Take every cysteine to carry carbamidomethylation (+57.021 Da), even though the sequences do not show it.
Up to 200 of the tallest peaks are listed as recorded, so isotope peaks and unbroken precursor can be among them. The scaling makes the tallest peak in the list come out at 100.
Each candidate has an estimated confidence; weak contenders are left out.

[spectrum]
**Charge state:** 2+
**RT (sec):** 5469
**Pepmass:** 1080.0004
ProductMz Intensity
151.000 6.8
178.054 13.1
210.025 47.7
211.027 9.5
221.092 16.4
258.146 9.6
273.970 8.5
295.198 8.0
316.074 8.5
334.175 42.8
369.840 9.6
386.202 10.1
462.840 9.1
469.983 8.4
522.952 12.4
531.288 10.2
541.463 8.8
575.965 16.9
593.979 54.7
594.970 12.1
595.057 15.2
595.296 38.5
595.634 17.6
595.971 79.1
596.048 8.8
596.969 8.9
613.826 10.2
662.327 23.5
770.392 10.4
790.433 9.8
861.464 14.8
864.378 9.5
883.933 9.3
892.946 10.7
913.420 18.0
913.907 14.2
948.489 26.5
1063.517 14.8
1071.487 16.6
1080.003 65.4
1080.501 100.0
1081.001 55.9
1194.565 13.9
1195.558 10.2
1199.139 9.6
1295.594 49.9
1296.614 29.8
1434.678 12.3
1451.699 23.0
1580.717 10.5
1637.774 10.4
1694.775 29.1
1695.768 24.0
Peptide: YGLMGGEGVTMDSAKMQQQK 99%
Molecular formula: C89H147N25O31S3; Precursor mass error: +0.3 ppm; Share of listed intensity explained: 55%; Bonds covered: 14 of 19; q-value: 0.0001; Measured neutral mass: 2157.986 Da
Explained peaks: 221.092 b2, 258.146 y2-NH3, 334.175 b3, 386.202 y3-NH3, 531.288 y4, 662.327 y5, 790.433 y6, 861.464 y7, 864.378 b9, 913.420 y17 2+, 948.489 y8, 1063.517 y9, 1071.487 prec-NH3 2+, 1080.003 prec 2+, 1080.501 prec 2+ isotope, 1081.001 prec 2+ 2nd isotope, 1194.565 y10, 1295.594 y11, 1434.678 y13-NH3, 1451.699 y13, 1580.717 y14, 1637.774 y15, 1694.775 y16, 1695.768 y16 isotope

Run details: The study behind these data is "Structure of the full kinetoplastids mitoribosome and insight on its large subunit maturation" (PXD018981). Species listed for the study: Leishmania tarentolae and Trypanosoma cruzi cruzi. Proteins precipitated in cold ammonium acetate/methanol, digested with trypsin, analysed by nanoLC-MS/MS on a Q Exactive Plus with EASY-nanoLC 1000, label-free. The enzyme used for digestion was trypsin.